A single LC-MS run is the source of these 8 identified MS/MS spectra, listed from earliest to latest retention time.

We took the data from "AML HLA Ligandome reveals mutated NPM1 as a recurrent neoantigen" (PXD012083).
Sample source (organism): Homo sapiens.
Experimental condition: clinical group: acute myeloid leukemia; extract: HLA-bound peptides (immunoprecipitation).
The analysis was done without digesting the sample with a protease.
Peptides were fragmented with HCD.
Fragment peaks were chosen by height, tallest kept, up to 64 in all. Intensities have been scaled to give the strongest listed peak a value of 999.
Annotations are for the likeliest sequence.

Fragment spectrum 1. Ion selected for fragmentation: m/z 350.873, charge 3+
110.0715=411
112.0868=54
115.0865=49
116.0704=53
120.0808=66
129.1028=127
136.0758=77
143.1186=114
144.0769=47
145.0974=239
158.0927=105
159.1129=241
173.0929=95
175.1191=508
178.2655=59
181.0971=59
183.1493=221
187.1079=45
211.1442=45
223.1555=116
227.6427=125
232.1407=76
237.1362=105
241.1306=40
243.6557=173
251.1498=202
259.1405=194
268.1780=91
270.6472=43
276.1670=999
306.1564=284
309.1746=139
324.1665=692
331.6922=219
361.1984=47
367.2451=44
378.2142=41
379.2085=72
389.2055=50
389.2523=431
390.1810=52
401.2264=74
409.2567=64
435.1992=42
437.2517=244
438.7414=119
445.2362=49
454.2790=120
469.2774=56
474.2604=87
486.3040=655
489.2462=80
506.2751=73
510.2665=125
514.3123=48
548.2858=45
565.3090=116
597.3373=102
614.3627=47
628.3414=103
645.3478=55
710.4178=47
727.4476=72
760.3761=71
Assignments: 175.1191 (y1 +R) | 276.1670 (y2 +T) | 389.2523 (y3 +I) | 486.3040 (y4 +P) | 243.6557 (y4 2+) | 614.3627 (y5 +Q) | 727.4476 (y6 +L) | 187.1079 (b2 +SV) | 324.1665 (b3 +H) | 437.2517 (b4 +L) | 565.3090 (b5 +Q) | 158.0927 (y1-NH3) | 259.1405 (y2-NH3) | 469.2774 (y4-NH3) | 597.3373 (y5-NH3) | 710.4178 (y6-NH3) | 306.1564 (b3-H2O) | 548.2858 (b5-NH3) | 159.1129 (a2) | 409.2567 (a4) | 183.1493 (internal PI-CO) | 211.1442 (internal PI) | 223.1555 (internal HL-CO) | 237.1362 (internal VH) | 251.1498 (internal HL) | 379.2085 (internal HLQ) | 110.0715 (Imm-H) | 112.0868 (Imm-R-NH3)
Interpretation: SVHLQPITR
Probability correct: 0.99
Explained intensity: 68%

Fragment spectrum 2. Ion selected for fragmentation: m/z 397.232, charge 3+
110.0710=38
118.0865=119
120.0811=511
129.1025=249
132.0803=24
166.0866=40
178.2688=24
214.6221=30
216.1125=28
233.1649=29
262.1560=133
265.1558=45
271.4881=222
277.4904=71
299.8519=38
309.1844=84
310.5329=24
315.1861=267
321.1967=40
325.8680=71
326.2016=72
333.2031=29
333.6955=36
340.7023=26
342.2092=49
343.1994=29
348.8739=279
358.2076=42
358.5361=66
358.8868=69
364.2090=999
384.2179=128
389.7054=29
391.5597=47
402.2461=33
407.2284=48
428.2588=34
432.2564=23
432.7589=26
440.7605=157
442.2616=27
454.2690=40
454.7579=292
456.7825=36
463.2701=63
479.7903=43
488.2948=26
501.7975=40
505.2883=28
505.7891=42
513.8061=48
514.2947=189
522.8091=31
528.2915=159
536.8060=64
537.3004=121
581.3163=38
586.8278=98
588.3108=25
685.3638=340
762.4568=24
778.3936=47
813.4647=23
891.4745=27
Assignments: 118.0865 (y1 +V) | 265.1558 (y2 +F) | 762.4568 (y6) | 214.6221 (b3 2+ +DRR) | 342.2092 (b5 2+ +VR) | 463.2701 (b7 2+ +EL) | 536.8060 (b8 2+ +F) | 333.2031 (b5-H2O 2+) | 333.6955 (b5-NH3 2+) | 454.2690 (b7-H2O 2+) | 454.7579 (b7-NH3 2+) | 528.2915 (b8-NH3 2+) | 391.5597 (prec-NH3 3+) | 120.0811 (Imm-F)
Interpretation: DRRVRELFV
Probability correct: 0.95
Explained intensity: 24%

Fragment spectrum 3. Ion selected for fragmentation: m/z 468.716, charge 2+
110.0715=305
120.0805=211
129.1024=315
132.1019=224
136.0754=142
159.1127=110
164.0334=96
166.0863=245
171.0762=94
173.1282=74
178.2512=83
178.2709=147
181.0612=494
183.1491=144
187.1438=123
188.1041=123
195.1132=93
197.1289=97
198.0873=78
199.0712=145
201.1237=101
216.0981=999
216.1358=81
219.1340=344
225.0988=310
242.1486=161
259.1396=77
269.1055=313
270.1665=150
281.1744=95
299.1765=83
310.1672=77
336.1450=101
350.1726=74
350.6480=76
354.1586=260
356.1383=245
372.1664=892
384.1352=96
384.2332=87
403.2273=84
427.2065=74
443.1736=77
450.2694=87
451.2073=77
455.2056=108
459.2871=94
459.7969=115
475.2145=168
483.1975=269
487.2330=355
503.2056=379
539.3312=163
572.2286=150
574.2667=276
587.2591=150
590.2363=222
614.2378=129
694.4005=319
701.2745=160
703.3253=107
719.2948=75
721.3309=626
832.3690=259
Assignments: 132.1019 (y1 +L) | 219.1340 (y2 +S) | 350.1726 (y3 +M) | 487.2330 (y4 +H) | 574.2667 (y5 +S) | 721.3309 (y6 +F) | 216.0981 (b2 +SQ) | 587.2591 (b5 +FSH) | 201.1237 (y2-H2O) | 703.3253 (y6-H2O) | 832.3690 (y7-NH3) | 198.0873 (b2-H2O) | 199.0712 (b2-NH3) | 701.2745 (b6-NH3) | 350.6480 (b6-H2O 2+) | 188.1041 (a2) | 354.1586 (internal FSH-H2O) | 356.1383 (internal SHM) | 372.1664 (internal FSH) | 443.1736 (internal SHMS) | 503.2056 (internal FSHM) | 110.0715 (Imm-H) | 120.0805 (Imm-F)
Interpretation: SQFSHMSL
Probability correct: 0.99
Explained intensity: 52%

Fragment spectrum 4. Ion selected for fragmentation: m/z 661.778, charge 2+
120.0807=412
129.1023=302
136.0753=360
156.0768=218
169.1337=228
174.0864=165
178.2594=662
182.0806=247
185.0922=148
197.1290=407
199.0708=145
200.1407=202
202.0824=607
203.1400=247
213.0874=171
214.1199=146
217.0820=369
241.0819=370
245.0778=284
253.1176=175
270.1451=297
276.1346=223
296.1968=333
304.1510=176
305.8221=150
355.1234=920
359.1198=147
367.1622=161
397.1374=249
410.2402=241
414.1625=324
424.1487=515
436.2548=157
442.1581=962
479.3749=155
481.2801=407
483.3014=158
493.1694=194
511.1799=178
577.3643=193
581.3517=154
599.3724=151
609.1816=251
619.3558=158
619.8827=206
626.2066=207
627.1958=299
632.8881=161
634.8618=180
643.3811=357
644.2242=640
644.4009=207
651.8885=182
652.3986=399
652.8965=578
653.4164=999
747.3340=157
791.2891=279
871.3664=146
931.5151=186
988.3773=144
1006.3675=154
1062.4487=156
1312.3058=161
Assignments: 203.1400 (y2 +IA) | 241.0819 (b2 +[Gln->pyro-Glu]-QE) | 355.1234 (b3 +N) | 442.1581 (b4 +S) | 644.2242 (b6 +SD) | 791.2891 (b7 +F) | 1006.3675 (b9 +QS) | 424.1487 (b4-H2O) | 511.1799 (b5-H2O) | 626.2066 (b6-H2O) | 627.1958 (b6-NH3) | 988.3773 (b9-H2O) | 213.0874 (a2) | 414.1625 (a4) | 120.0807 (Imm-F)
Interpretation: [Gln->pyro-Glu]-QENSSDFQSNIA
Probability correct: 0.99
Explained intensity: 31%

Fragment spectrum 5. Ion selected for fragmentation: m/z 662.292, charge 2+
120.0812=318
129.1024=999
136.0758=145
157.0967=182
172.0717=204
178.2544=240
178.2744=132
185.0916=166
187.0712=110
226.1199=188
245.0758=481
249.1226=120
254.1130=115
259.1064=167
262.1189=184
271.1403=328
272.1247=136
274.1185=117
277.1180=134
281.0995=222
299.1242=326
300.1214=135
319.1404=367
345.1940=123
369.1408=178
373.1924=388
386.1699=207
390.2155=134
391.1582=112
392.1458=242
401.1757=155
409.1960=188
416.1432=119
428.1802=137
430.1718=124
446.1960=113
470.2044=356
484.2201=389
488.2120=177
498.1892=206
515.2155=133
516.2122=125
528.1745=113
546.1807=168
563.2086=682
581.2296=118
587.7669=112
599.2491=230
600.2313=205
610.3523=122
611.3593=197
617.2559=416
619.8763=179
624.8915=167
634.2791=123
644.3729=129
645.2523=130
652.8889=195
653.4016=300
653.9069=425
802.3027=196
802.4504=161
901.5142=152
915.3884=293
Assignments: 281.0995 (y2 +MM) | 409.1960 (y3 +K) | 185.0916 (b2 +PS) | 300.1214 (b3 +D) | 428.1802 (b4 +Q) | 600.2313 (b6 +GD) | 802.3027 (b8 +MA) | 915.3884 (b9 +L) | 587.7669 (b11 2+ +KM) | 157.0967 (a2) | 272.1247 (a3)
Interpretation: PSDQGDMALKMM
Probability correct: 0.90
Explained intensity: 14%

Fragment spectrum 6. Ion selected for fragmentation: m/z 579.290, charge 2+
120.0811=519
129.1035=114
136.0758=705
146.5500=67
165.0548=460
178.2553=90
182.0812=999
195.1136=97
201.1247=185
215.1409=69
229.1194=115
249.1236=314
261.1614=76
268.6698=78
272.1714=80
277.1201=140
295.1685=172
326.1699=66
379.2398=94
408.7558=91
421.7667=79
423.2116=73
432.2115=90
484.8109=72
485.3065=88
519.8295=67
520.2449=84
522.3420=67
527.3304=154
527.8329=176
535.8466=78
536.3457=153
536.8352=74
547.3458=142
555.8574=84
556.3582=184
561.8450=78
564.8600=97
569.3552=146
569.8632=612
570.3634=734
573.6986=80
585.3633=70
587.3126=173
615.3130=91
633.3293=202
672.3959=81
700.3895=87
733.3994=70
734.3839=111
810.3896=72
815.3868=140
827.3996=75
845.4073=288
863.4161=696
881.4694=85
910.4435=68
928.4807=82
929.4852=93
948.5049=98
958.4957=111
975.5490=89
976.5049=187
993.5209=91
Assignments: 182.0812 (y1 +Y) | 295.1685 (y2 +I) | 881.4694 (y7) | 277.1201 (b2 +FE) | 520.2449 (b4 +DK) | 633.3293 (b5 +L) | 734.3839 (b6 +T) | 863.4161 (b7 +E) | 432.2115 (b7 2+) | 976.5049 (b8 +I) | 615.3130 (b5-H2O) | 845.4073 (b7-H2O) | 423.2116 (b7-H2O 2+) | 958.4957 (b8-H2O) | 249.1236 (a2) | 948.5049 (a8) | 215.1409 (internal LT) | 120.0811 (Imm-F) | 136.0758 (Imm-Y)
Interpretation: FEDKLTEIY
Probability correct: 0.99
Explained intensity: 46%

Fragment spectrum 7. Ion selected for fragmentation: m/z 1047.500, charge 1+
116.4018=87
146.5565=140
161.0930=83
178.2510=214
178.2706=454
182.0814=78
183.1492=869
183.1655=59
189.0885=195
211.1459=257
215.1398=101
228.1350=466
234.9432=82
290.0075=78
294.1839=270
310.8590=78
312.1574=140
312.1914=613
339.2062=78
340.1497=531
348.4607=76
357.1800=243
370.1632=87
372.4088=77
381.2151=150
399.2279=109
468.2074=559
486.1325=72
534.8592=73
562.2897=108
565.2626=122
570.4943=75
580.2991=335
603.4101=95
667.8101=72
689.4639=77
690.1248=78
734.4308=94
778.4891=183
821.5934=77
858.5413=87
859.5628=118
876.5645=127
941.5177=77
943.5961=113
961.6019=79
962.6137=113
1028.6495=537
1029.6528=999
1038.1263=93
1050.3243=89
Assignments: 182.0814 (y1 +Y) | 370.1632 (y3 +TS) | 580.2991 (y5 +PI) | 340.1497 (b3 +[Gln->pyro-Glu]-QEV) | 468.2074 (b4 +Q) | 565.2626 (b5 +P) | 562.2897 (y5-H2O) | 312.1574 (a3)
Interpretation: [Gln->pyro-Glu]-QEVQPITSY
Probability correct: 0.99
Explained intensity: 19%

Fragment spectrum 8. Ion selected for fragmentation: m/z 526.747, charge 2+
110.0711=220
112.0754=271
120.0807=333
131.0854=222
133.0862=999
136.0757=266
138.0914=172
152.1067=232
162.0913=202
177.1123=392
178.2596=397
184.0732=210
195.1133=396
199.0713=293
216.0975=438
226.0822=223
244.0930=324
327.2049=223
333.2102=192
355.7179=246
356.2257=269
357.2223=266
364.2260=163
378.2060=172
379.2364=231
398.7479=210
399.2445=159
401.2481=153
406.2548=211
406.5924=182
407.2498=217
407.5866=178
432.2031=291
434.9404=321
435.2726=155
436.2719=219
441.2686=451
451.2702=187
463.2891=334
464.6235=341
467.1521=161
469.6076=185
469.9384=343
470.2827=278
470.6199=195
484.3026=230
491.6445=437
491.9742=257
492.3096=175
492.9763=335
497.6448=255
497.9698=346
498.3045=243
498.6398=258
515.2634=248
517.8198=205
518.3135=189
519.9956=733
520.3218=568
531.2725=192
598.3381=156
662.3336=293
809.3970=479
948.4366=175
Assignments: 378.2060 (y3 +VM[Oxidation]L) | 515.2634 (y4 +H) | 662.3336 (y5 +F) | 809.3970 (y6 +F) | 244.0930 (b2 +NE) | 451.2702 (y4-CH4SO) | 598.3381 (y5-CH4SO) | 226.0822 (b2-H2O) | 216.0975 (a2) | 110.0711 (Imm-H) | 120.0807 (Imm-F)
Interpretation: NEFFHVM[Oxidation]L
Probability correct: 0.98
Explained intensity: 17%